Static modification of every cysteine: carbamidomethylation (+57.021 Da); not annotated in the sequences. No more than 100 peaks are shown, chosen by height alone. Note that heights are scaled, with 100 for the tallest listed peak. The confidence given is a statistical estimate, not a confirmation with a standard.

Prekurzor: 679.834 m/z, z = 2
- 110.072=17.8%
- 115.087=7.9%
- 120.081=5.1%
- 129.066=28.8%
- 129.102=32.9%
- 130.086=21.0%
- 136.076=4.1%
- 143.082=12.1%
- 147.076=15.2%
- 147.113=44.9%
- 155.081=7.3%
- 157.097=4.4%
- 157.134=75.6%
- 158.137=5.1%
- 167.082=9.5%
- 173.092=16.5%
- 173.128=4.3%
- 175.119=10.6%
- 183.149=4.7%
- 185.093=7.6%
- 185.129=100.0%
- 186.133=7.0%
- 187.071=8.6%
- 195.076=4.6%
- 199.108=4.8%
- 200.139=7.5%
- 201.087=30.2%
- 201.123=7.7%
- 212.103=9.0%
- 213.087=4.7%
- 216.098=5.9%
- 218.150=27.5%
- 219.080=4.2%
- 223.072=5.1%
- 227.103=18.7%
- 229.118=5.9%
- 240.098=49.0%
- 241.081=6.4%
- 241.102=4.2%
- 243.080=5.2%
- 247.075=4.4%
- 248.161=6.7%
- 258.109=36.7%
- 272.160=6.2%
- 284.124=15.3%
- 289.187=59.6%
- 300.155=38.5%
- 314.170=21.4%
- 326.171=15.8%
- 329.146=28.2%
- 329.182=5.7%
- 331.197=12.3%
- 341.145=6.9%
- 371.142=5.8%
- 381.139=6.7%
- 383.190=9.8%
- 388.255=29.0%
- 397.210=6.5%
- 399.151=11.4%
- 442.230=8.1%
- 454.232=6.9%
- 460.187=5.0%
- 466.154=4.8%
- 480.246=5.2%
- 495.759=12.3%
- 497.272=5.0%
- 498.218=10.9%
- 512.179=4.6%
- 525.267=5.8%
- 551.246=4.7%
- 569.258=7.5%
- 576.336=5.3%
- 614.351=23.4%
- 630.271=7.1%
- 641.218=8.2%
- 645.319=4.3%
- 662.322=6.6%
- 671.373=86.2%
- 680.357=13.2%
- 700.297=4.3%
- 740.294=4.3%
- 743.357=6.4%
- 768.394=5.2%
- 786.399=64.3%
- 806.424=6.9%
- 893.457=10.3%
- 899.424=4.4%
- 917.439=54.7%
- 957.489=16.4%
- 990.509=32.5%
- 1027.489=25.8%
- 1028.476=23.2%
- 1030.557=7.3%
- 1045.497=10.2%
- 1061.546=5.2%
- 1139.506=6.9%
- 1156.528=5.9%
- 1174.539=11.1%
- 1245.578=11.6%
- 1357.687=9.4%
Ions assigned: 147.113 = y1 | 218.150 = y2 | 289.187 = y3 | 388.255 = y4 | 614.351 = y6 | 671.373 = y7 | 786.399 = y8 | 917.439 = y9 | 1045.497 = y10 | 1174.539 = y11 | 1245.578 = y12 | 185.129 = b2 | 314.170 = b3 | 442.230 = b4 | 129.102 = y1-18 | 130.086 = y1-17 | 200.139 = y2-18 | 201.123 = y2-17 | 272.160 = y3-17 | 768.394 = y8-18 | 899.424 = y9-18 | 1027.489 = y10-18 | 1028.476 = y10-17 | 1156.528 = y11-18 | 157.134 = a2 | 115.087 = int(AA-28) | 143.082 = int(AA) | 155.081 = int(GP) | 173.092 = int(AE-28) | 199.108 = int(PE-28) | 201.087 = int(AE) | 219.080 = int(MD-28) | 227.103 = int(PE) | 229.118 = int(EV) | 240.098 = int(EQ-18) | 247.075 = int(MD) | 258.109 = int(EQ) | 284.124 = int(GPE) | 300.155 = int(EVA) | 326.171 = int(PEV) | 329.146 = int(AEQ) | 383.190 = int(GPEV) | 397.210 = int(PEVA) | 399.151 = int(DGPE) | 460.187 = int(AEQM) | 158.137 = a2 isotope | 186.133 = b2 isotope | 241.102 = int(EQ-18) isotope
Proposed sequence: IAEQMDGPEVAAK 0.99
Molecular formula: C57H95N15O21S
Monoisotopic mass: 1357.6548 Da
Intensity explained: 72%
Bonds covered: 11 of 12

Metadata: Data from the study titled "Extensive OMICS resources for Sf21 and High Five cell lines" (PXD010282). Organisms in this study: Spodoptera frugiperda and Trichoplusia ni. Sample conditions: strain: Sf21; material: cells; extract: tryptic peptides, high pH reversed-phase prefractionated; method: MaxQuant Andromeda peak list, HCD FTMS. Digestion was done with trypsin. Fragment peaks have been charge-reduced to 1+ wherever their charge could be determined.